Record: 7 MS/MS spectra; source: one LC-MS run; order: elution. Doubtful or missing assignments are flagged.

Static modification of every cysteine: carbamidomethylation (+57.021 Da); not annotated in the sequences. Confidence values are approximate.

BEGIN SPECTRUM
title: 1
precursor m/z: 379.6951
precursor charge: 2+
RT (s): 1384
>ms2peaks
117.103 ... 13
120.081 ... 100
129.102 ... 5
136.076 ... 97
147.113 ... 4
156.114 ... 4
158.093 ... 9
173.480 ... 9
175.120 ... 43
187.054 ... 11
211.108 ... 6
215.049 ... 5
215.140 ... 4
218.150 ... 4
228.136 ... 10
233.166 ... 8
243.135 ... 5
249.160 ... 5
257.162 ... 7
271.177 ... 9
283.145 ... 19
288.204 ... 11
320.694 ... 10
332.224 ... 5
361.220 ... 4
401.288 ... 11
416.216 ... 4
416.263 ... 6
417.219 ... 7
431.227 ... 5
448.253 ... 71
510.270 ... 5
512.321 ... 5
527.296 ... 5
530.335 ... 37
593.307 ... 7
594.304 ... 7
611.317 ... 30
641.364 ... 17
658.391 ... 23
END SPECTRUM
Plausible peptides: no confident match

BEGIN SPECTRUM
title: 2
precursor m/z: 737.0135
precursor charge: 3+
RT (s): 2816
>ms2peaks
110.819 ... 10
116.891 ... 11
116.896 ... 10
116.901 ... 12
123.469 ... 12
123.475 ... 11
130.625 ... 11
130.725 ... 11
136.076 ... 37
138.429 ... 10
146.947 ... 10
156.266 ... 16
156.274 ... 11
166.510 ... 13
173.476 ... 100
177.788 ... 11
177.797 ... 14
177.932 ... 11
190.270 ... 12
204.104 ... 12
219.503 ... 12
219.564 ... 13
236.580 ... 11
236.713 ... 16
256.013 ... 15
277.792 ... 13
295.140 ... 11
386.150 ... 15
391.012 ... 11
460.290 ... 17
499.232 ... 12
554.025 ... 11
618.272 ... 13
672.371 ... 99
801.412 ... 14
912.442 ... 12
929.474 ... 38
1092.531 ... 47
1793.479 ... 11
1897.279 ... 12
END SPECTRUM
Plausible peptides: no peptide assigned
Several fragments fit a peptide of similar m/z: GTTEQTPCQIYQEPDLATR, charge 3, m/z 736.68; its peaks: y4 460.29, b6 618.27, y6 672.37, y7 801.41, y8 929.47, y9 1092.53

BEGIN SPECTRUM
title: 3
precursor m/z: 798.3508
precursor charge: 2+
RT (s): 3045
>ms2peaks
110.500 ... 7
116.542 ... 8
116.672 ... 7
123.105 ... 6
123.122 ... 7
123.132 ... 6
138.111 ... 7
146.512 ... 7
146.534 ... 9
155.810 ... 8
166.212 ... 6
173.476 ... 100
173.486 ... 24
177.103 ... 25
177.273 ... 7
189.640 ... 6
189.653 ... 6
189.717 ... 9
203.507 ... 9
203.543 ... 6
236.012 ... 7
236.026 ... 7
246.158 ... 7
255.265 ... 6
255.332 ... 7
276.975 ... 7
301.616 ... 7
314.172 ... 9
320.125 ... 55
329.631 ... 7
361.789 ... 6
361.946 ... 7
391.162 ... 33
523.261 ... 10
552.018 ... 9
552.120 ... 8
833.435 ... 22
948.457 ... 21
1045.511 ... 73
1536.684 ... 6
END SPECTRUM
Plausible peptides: no reliable match

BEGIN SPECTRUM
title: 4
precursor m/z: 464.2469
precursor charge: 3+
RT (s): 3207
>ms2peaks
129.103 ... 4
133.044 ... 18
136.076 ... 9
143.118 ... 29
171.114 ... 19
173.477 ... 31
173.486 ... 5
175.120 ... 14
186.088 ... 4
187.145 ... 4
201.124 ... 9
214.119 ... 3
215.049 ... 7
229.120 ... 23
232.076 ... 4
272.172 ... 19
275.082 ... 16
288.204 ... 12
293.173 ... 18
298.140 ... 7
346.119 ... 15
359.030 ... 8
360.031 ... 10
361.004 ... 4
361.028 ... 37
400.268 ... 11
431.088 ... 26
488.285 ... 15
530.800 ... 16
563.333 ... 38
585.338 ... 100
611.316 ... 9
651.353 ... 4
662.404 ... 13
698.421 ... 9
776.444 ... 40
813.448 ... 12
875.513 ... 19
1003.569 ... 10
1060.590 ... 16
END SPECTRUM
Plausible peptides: unknown

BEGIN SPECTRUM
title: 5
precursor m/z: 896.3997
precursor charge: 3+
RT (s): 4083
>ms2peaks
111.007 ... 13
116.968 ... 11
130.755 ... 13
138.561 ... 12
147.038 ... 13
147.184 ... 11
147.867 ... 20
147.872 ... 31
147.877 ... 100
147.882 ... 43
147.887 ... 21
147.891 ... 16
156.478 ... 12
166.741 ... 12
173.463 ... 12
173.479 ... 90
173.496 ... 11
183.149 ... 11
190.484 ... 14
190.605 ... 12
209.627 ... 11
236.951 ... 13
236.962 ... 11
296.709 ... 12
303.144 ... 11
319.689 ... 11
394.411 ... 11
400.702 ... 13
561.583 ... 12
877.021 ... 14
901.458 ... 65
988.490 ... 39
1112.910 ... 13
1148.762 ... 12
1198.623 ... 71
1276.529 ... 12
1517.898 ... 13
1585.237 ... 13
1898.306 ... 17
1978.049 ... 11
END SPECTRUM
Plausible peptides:
* KCYQCATCSVACPISPASNPYPR - 0.60
Assignments:
901.46 y8
988.49 y9
1198.62 y11

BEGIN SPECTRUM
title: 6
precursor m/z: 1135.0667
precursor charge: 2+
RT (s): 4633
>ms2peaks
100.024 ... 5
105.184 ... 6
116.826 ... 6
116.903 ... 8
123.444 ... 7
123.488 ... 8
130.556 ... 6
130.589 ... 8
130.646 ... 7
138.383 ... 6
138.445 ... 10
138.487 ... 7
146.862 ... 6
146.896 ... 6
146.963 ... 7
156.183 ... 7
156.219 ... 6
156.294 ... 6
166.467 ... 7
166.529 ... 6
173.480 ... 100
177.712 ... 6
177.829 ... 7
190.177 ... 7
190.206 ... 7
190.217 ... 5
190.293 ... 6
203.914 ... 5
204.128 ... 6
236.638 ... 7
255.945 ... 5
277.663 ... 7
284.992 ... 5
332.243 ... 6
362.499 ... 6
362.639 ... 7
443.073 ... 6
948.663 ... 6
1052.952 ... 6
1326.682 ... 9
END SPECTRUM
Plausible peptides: no peptide assigned

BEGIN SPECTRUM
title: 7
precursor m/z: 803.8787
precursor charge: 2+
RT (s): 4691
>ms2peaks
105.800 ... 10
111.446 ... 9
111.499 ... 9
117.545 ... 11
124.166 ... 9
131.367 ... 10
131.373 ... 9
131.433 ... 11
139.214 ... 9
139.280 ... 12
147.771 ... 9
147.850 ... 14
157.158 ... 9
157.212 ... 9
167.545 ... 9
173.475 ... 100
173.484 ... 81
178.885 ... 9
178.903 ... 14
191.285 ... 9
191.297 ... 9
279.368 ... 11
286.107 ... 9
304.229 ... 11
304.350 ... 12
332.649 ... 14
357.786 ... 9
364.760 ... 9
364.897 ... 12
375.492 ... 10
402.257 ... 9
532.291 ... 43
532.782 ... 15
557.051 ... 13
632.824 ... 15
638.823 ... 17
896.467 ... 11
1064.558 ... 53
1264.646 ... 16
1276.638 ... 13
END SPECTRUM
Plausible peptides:
* GDGTPDPAQADIFFR - 0.60
Assignments:
532.78 y9 2+
638.82 y11 2+
896.47 y7
1064.56 y9
1276.64 y11

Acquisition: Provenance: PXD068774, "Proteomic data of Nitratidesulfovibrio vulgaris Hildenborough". Biological source: Nitratidesulfovibrio vulgaris str. Hildenborough. Cell pellets freeze-thaw lysed, deoxycholate, DTT/IAA, in-solution trypsin digestion, BSA spike, C18 ziptip desalting; nanoLC C18 120-min gradient, Orbitrap Fusion positive mode, CID MS2 in ion trap, label-free. The sample: strain: Hildenborough DSM 644; material: whole cell pellet; treatment: no sulfamethoxazole; dose: 0 µM; medium: hydrogen, acetate, sulfate; time: day 31, late stationary phase; extract: tryptic digest of crude extract. Protease for the digest: trypsin. Note that the data were acquired on Orbitrap Fusion with HCD fragmentation.